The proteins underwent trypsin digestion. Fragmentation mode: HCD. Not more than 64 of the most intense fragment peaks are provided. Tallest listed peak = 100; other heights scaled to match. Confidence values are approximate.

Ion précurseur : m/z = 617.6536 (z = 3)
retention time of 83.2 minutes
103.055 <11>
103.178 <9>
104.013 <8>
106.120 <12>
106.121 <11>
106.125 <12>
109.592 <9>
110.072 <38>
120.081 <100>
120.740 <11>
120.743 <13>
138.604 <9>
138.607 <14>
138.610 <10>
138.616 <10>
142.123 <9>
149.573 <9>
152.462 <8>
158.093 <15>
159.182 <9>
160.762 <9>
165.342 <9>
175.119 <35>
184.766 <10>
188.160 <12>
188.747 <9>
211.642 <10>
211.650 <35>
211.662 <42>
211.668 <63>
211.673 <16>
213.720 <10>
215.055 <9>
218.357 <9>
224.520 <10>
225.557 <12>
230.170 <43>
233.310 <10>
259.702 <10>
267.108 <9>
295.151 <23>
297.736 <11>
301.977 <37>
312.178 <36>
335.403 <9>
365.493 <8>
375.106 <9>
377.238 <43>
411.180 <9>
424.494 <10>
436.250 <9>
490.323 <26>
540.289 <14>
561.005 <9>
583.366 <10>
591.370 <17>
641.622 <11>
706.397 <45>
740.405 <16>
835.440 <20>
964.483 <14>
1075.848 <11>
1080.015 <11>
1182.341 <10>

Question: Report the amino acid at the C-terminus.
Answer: The residue is arginine (R).

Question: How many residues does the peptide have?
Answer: 13 residues.

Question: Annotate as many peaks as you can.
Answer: [(175.119, "y(1)"), (312.178, "y(2)"), (540.289, "y(4)"), (740.405, "y(6)"), (377.238, "b(1)"), (490.323, "b(2)"), (591.370, "b(3)"), (706.397, "b(4)"), (835.440, "b(5)"), (964.483, "b(6)"), (158.093, "y(1)-NH3"), (295.151, "y(2)-NH3"), (110.072, "imm(H)"), (120.081, "imm(F)"), (230.170, "tag ion")]

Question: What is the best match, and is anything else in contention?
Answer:
* [+229.1629]-FITDEEFSIVEHR (almost certain, 99%)

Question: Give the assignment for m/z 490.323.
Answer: m/z 490.323 = b(2); the first 2 residues (FI), charge 1+.

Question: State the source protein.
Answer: Egg-derived tyrosine phosphatase, isoform C (EDTP, A1ZAS8), residues 496 to 508.

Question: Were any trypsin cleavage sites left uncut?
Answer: Zero.